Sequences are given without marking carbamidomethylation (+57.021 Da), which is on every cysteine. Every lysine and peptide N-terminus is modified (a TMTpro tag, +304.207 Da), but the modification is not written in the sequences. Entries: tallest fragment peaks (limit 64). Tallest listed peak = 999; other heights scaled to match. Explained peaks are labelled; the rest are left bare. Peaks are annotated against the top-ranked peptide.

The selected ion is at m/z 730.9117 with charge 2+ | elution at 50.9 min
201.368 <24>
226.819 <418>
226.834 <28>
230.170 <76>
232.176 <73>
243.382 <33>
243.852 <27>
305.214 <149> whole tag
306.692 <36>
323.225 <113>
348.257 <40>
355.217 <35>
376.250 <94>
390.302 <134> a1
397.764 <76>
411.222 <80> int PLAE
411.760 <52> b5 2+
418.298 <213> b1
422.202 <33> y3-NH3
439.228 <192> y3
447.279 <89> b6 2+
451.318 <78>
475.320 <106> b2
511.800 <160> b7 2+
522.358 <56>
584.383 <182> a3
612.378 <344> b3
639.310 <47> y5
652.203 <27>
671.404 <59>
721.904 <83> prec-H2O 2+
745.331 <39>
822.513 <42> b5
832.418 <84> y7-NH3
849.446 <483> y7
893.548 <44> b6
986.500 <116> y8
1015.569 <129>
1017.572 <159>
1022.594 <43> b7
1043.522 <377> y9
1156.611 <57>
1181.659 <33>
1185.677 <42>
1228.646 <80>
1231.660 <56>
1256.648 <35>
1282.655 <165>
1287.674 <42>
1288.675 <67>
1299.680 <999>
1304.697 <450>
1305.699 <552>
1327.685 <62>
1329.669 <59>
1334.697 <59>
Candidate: LGHPLAEYTR
How sure: firm
Mods: only the fixed ones; Molecular formula: C60[13C]7H106N16[15N]2O18; Calculated monoisotopic mass: 1459.8108 Da; Precursor mass error: -1.3 ppm; Explained intensity: 41%; Bond coverage: 6 of 9; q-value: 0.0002; Measured neutral mass: 1459.809 Da; Residues the ladder does not order: P4-L5, Y8-R10

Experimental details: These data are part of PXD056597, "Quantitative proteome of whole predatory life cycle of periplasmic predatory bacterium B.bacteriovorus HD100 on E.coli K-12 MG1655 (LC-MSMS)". Sample species: Bdellovibrio bacteriovorus HD100. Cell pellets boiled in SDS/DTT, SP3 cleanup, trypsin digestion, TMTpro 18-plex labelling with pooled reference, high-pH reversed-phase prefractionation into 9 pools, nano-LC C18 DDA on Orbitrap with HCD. Digestion of the proteins employed trypsin. Spectra were acquired on Orbitrap Fusion Lumos.